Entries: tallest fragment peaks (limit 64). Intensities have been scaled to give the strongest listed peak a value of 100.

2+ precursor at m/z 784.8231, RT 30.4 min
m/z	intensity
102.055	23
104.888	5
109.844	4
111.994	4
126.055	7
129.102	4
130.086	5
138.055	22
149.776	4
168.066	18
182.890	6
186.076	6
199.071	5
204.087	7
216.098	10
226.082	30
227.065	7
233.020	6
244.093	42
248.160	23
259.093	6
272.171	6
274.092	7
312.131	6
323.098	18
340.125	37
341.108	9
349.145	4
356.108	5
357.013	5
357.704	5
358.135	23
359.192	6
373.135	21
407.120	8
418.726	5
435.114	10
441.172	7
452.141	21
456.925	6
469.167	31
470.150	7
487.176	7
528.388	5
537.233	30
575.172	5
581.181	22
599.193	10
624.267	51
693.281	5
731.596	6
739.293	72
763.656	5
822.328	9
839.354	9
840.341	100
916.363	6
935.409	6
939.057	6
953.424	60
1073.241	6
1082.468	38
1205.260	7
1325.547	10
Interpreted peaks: 840.341 (y7), 739.293 (y6), 953.424 (y8), 624.267 (y5), 244.093 (b2), 1082.468 (y9), 340.125 (b3-H2O), 469.167 (b4-H2O), 537.233 (y4), 226.082 (b2-H2O), 102.055 (a1), 358.135 (b3), 248.160 (y2), 373.135 (internal-NEE), 216.098 (a2), 599.193 (b5-NH3), 1325.547 (y11), 822.328 (y7-H2O), 341.108 (b3-NH3), 487.176 (b4), 470.150 (b4-NH3), 227.065 (b2-NH3), 259.093 (internal-EE), 935.409 (y8-H2O), 359.192 (y3-H2O), 130.086 (y1-NH3), 129.102 (y1-H2O)
Potential peptides:
  ENNEELTN[Deamidated]SC[Carbamidomethyl]ETK (confidence 0.99)
Modifications: deamidation on N8 and carbamidomethylation on C10
Chemical formula: C60H97N17O30S
Mass error: +0.5 ppm
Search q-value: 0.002
Observed mass: 1567.632 Da
Residues the ladder does not order: E1-N2, C10-E11, T12-K13

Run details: Organism(s): Equus caballus. Sample conditions: material: pregnant mare serum gonadotropin product; product: company D. The digestion used trypsin. The data come from Q Exactive.